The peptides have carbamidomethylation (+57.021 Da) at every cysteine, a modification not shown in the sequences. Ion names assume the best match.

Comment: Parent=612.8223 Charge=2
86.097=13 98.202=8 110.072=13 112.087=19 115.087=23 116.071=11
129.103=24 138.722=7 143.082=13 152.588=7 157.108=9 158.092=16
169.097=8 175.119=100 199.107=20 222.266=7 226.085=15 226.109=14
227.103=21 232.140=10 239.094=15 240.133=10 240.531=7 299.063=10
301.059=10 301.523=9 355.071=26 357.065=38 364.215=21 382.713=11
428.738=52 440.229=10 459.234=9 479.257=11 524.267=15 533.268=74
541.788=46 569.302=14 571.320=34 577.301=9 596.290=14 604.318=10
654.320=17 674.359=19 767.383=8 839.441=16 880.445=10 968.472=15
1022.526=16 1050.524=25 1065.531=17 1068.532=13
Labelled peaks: 175.119 [y1]; 571.320 [y5]; 364.215 [y6 2+]; 428.738 [y7 2+]; 541.788 [y9 2+]; 577.301 [y10 2+]; 143.082 [b2]; 240.133 [b3]; 654.320 [b6]; 1050.524 [b10]; 157.108 [y1-H2O]; 158.092 [y1-NH3]; 839.441 [y7-NH3]; 968.472 [y8-NH3]; 1065.531 [y9-NH3]; 533.268 [y9-NH3 2+]; 115.087 [a2]; 1022.526 [a10]; 169.097 [internal AP]; 199.107 [internal PE-CO]; 227.103 [internal PE]; 440.229 [internal ERPG]; 86.097 [immonium L/I]; 112.087 [immonium R-NH3]
Top hit: AAPEERPGLER (99%)
Mods: none; Calculated monoisotopic mass: 1223.6258 Da; Precursor mass error: +3.4 ppm; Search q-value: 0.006; Neutral mass: 1223.630 Da; Order taken from the database: P7-E10

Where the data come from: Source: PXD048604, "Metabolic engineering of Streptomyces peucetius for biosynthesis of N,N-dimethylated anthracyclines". The sample analysed here came from Streptomyces peucetius subsp. caesius. Proteolysis: trypsin. Acquired on Q Exactive HF with HCD.